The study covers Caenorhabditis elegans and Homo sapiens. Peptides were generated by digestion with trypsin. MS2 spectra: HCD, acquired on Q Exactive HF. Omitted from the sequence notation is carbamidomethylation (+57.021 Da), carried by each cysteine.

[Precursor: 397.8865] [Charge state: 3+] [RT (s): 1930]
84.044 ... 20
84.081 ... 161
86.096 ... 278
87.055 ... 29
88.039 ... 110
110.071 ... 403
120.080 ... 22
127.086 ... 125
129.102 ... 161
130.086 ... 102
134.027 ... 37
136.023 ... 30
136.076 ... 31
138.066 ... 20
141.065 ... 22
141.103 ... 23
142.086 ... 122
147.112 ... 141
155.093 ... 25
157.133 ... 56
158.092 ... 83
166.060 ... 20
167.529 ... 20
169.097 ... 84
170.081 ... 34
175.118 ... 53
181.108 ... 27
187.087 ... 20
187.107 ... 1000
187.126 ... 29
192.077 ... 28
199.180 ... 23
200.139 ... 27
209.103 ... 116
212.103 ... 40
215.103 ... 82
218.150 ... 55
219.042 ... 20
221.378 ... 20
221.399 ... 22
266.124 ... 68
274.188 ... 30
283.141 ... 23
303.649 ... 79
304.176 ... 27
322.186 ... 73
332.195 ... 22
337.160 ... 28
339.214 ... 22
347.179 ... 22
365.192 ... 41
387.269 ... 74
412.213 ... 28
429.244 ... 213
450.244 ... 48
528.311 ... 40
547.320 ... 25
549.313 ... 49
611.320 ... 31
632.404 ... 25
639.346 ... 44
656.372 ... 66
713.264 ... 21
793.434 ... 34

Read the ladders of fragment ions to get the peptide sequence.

Converting the precursor at m/z 397.8865 (3+) to neutral mass gives 1190.638 Da.

y ladder from the C-terminus, baseline water + proton = 19.018:
y1 147.112: +128.094 = K
y2 218.150: +71.038 = A
y3 332.195: +114.045 = N
y4 429.244: +97.049 = P
y5 528.311: +99.067 = V
y6 656.372: +128.061 = Q
y7 793.434: +137.062 = H
The gap from the last y ion to the whole peptide (MH+) is 398.21, which corresponds to a stretch of undetermined residues

Putting the steps together: <gap 398.21>HQVPNAK. This is not a full sequence.

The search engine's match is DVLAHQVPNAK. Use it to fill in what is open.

DVLA accounts for the 398.21 gap (calc. 398.217).
Its calculated mass is 1190.641 Da, and the precursor gives 1190.638.

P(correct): 99%
Annotation: 84.04 -> imm Q-NH3 | 84.08 -> imm K-NH3 | 86.10 -> imm L/I | 87.06 -> imm N | 88.04 -> a1 | 110.07 -> imm H | 129.10 -> y1-H2O | 130.09 -> y1-NH3 | 147.11 -> y1 | 181.11 -> AH-CO internal | 187.11 -> a2 | 200.14 -> y2-H2O | 209.10 -> AH internal | 212.10 -> PN internal | 215.10 -> b2 | 218.15 -> y2 | 266.12 -> HQ internal | 283.14 -> PNA internal | 322.19 -> LAH internal | 332.20 -> y3 | 337.16 -> AHQ internal | 365.19 -> HQV internal | 412.21 -> y4-NH3 | 429.24 -> y4 | 450.24 -> LAHQ internal | 528.31 -> y5 | 639.35 -> y6-NH3 | 656.37 -> y6 | 793.43 -> y7